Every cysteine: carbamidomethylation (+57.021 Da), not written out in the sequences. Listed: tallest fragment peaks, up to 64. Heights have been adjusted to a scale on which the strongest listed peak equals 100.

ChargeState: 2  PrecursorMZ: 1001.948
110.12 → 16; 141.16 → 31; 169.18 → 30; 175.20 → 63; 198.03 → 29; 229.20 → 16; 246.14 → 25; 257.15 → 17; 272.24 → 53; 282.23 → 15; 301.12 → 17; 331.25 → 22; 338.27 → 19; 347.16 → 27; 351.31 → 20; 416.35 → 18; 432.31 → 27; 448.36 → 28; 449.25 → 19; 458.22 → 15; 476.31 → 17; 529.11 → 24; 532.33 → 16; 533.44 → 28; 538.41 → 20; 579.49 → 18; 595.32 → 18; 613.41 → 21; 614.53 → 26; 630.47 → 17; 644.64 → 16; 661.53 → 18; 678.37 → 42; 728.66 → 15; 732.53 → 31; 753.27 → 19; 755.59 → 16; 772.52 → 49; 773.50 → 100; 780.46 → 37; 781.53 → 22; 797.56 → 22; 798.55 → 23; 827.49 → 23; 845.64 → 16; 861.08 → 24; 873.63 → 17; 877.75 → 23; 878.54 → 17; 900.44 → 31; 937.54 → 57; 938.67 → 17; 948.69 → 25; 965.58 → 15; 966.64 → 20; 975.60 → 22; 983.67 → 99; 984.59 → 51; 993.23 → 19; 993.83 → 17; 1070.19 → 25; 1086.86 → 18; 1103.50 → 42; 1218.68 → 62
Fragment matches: imm H = 110.12 | y1 = 175.20 | b2-NH3 = 229.20 | b2 = 246.14 | y3 = 331.25 | b3 = 347.16 | y4 = 432.31 | b4-H2O = 458.22 | b4 = 476.31 | y5 = 533.44 | y6 = 661.53 | y12++ = 678.37 | y7 = 732.53 | b8 = 900.44 | y9 = 975.60 | p-H2O++ = 993.23 | y10 = 1103.50 | y11 = 1218.68
Candidate: MNTEATHDQNEAQTTGVR [very strong, 99%]
Molecular formula: C78H127N27O33S | Intensity explained: 30% | Cleavages seen: 13 of 17 | Precursor neutral mass: 2001.881 Da | Residues whose order the peaks leave open: M1-N2, A5-T6, N10-E11, G16-V17

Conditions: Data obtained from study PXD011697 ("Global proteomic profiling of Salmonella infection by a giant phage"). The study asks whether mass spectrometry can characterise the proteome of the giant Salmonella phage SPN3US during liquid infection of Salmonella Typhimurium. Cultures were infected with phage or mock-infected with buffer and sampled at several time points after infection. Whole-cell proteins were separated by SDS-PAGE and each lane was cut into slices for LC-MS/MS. The sample: organism: Salmonella enterica serovar Typhimurium; material: cells; medium: M9CA medium with glucose. Protease: trypsin. Instrument | Orbitrap Fusion Lumos. Expect fragment mass errors of up to 0.5 m/z.